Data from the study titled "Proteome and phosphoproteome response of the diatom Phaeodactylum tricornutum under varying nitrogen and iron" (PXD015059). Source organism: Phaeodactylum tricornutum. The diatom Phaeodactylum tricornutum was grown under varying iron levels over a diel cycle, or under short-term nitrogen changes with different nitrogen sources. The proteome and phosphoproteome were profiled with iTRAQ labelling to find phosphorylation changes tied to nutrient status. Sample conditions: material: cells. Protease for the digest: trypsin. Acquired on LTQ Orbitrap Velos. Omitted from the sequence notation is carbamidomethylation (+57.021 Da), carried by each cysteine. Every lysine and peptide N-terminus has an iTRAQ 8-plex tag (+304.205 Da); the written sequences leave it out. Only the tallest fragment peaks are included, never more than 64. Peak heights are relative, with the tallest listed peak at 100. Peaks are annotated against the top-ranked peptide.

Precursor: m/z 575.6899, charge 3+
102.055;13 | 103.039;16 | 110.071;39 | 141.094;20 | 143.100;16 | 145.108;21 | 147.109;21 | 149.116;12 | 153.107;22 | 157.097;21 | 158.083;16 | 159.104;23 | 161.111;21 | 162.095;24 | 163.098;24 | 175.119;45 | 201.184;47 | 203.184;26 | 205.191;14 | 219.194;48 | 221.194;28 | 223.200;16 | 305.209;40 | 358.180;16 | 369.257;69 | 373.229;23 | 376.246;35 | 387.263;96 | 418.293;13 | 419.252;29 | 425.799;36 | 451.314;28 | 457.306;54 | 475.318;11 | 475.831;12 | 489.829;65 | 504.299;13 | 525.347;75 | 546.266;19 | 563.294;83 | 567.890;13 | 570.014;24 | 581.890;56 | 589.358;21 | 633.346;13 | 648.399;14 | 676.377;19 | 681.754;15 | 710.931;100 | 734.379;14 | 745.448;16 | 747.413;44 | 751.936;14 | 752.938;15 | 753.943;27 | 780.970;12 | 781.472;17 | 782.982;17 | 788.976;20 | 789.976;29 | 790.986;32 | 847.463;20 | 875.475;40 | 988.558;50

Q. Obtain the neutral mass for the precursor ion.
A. The value is 1724.048 Da, the product of (m/z − 1.00728) and 3.

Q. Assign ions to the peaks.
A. 175.119 [y(1)]; 563.294 [y(5)]; 676.377 [y(6)]; 747.413 [y(7)]; 875.475 [y(8)]; 988.558 [y(9)]; 369.257 [b(1)^2+]; 425.799 [b(2)^2+]; 489.829 [b(3)^2+]; 525.347 [b(4)^2+]; 581.890 [b(5)^2+]; 546.266 [y(5)-NH3]; 570.014 [prec-NH3^3+]

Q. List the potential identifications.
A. KLQALPYGAR
Certainty: 0.99

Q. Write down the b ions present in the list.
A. b1, b2, b3, b4 and b5.

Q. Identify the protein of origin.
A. Uncharacterized protein (PHATRDRAFT_18027, B7FRT7), residues 314 to 323.